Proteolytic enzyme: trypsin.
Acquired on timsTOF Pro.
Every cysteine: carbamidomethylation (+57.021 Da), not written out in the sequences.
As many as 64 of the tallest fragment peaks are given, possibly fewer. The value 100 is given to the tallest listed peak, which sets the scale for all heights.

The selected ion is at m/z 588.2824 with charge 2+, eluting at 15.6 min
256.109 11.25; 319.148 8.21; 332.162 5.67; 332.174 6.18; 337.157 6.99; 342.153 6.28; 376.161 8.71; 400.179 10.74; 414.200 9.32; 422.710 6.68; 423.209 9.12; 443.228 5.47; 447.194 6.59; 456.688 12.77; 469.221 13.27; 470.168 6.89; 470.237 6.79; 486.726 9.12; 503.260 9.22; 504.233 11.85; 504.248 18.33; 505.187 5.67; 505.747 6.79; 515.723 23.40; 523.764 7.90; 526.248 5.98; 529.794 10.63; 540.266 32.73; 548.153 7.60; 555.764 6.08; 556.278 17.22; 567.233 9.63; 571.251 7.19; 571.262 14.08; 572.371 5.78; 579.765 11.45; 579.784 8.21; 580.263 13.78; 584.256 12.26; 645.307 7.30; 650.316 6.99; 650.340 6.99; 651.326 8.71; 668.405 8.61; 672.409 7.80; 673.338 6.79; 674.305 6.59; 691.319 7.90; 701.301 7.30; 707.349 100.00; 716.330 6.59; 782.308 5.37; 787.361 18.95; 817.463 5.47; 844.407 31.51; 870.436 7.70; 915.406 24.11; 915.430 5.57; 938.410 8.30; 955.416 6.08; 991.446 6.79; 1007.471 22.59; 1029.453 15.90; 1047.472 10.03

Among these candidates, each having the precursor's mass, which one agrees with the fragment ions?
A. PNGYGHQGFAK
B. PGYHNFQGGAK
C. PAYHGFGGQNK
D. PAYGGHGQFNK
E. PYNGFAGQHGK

Answer: C
A count of matched b and y ions gives 1 for A, 1 for B, 14 for C, 7 for D and 3 for E.

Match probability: 99%
Peak assignments: 332.16 (b3) | 337.16 (b6++) | 414.20 (y8-NH3++) | 422.71 (y8++) | 469.22 (b4) | 503.26 (y5) | 504.23 (y9++) | 526.25 (b5) | 579.77 (precursor-NH3++) | 580.26 (precursor-NH3++ iso1) | 650.32 (y6) | 707.35 (y7) | 787.36 (b8) | 844.41 (y8) | 915.41 (b9) | 1007.47 (y9) | 1029.45 (b10)